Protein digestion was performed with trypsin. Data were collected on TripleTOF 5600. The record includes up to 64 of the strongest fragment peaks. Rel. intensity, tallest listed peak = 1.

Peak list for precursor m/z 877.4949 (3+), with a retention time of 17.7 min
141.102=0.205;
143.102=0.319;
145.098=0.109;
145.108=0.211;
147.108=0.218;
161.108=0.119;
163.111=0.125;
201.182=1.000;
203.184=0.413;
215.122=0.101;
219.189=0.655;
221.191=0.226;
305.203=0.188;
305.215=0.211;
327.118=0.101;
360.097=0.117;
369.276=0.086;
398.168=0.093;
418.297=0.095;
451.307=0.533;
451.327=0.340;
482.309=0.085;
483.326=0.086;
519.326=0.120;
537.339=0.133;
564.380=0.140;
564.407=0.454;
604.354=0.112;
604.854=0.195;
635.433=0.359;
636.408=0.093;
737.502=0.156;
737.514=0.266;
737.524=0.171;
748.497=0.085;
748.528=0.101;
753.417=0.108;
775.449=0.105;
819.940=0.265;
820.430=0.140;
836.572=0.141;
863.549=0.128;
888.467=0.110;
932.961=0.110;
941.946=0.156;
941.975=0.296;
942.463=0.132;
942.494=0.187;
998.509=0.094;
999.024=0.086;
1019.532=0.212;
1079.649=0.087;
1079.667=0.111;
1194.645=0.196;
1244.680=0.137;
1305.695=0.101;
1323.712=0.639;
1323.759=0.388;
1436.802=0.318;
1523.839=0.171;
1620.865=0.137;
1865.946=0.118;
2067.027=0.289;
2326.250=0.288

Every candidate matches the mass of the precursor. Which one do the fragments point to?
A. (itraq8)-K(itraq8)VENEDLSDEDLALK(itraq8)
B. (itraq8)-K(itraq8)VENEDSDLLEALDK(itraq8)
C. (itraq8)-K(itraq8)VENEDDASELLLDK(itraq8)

Result: A, (itraq8)-K(itraq8)VENEDLSDEDLALK(itraq8). How many b and y ions match? 16 for A, 7 for B and 6 for C.

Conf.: 99%
Fragment assignments: 451.327: y1; 564.407: y2; 635.433: y3; 748.528: y4; 863.549: y5; 1194.645: y8; 737.514: b1; 836.572: b2; 1079.667: b4; 604.854: b5^2; 1323.759: b6; 1436.802: b7; 1523.839: b8; 819.940: b9^2; 941.975: b11^2; 998.509: b12^2; 753.417: b8-H2O^2; 1620.865: b9-H2O; 1865.946: b11-NH3; 932.961: b11-H2O^2